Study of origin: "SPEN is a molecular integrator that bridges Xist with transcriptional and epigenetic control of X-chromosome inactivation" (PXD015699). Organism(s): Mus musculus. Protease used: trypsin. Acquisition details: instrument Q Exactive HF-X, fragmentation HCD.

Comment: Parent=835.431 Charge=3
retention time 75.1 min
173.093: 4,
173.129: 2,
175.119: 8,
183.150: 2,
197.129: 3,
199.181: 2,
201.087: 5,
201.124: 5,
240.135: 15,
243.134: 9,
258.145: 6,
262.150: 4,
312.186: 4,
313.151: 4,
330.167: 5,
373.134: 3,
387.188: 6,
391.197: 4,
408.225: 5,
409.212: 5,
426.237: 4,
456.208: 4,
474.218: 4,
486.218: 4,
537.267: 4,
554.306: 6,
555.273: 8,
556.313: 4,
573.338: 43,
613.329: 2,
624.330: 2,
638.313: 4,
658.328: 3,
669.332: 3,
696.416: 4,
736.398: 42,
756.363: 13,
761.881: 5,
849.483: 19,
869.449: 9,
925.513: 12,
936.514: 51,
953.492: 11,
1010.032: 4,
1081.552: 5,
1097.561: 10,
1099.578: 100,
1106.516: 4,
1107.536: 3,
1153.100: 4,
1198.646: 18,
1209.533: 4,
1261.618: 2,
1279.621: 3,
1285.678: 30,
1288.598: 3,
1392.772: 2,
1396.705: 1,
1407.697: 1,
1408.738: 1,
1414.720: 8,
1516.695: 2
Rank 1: AEGDLIHQSQSLKDLISDLEHR (99%)
Mods: none; Intensity explained: 16%; Backbone bonds with an ion: 12 of 21; Protein match: Tripartite motif-containing protein 6 (Trim6, Q8BGE7); Taxon: Mus musculus; Stretches of unproven order: A1-E2, G3-D4, H7-L12, L19-H21
Ions assigned: a2 at 173.093 | y1 at 175.119 | b2 at 201.087 | b4 at 373.134 | b5 at 486.218 | y4 at 554.306 | y10++ at 613.329 | y5 at 669.332 | y6 at 756.363 | b14++ at 761.881 | y7 at 869.449 | y16++ at 953.492 | y17++ at 1010.032 | y9 at 1097.561 | b12-H2O at 1261.618 | b12 at 1279.621 | y12-NH3 at 1408.738